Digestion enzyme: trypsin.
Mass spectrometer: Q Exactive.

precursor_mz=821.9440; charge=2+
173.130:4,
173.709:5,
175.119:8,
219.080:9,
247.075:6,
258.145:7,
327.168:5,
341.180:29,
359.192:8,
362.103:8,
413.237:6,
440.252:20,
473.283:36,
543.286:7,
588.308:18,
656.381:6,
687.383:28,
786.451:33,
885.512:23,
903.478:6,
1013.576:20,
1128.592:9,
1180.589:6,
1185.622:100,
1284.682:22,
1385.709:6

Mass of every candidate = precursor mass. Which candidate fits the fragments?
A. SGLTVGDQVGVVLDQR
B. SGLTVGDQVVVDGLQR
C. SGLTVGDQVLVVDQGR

B, peptide SGLTVGDQVVVDGLQR. Per candidate, the matched b and y ions number 9 for A, 12 for B and 9 for C.

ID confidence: confident
Annotated peaks: [(175.119, "y1"), (473.283, "y4"), (588.308, "y5"), (687.383, "y6"), (786.451, "y7"), (885.512, "y8"), (1013.576, "y9"), (1128.592, "y10"), (1185.622, "y11"), (1284.682, "y12"), (258.145, "b3"), (359.192, "b4"), (341.180, "b4-H2O"), (440.252, "b5-H2O"), (413.237, "int VVVD")]